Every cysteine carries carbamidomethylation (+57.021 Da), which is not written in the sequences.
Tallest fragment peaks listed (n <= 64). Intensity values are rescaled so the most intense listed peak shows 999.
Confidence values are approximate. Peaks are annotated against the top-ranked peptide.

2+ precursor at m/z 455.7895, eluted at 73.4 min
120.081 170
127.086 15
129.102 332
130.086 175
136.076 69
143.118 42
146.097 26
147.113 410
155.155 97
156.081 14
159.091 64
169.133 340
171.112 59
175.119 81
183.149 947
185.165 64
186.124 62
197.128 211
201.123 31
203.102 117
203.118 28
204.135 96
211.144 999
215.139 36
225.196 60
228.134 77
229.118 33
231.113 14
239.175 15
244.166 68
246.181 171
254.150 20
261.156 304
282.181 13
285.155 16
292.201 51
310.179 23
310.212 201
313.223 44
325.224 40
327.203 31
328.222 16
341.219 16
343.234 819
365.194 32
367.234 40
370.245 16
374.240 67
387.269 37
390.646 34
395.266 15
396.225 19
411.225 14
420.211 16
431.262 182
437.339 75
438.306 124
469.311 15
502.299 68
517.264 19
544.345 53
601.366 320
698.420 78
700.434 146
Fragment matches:
y1 +K: 147.113
y2 +G: 204.135
y3 +G: 261.156
y4 +L: 374.240
y5 +G: 431.262
y6 +L: 544.345
y7 +G: 601.366
y8 +V: 700.434
b2 +[+26.0157]-LA: 211.144
b3 +V: 310.212
b4 +G: 367.234
y1-H2O: 129.102
y1-NH3: 130.086
y2-H2O: 186.124
b3-H2O: 292.201
a2: 183.149
int(AV-CO): 143.118
int(AV): 171.112
int(AVG): 228.134
int(GLGG): 285.155
int(VGLG): 327.203
int(AVGL): 341.219
Proposed sequence: [+26.0157]-LAVGLGLGGK
P(correct): 85%
Runners-up: something unlisted, 15%
Mods: an acetaldehyde adduct on the N-terminus | Calculated monoisotopic mass: 909.5648 Da | Bond coverage: 8 of 9 | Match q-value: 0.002 | Protein match: Outer membrane protein beta-barrel domain-containing protein (TDE_2567, Q73K24) | Position in protein: 147-156 | Organism: Treponema denticola | Neutral mass: 909.564 Da | Order taken from the database: L1-A2

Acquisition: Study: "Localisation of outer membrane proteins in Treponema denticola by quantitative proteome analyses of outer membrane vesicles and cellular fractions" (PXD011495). The sample was obtained from Treponema denticola ATCC 35405. The sample: strain: ATCC 35405. Proteolytic enzyme: trypsin. The data come from Q Exactive.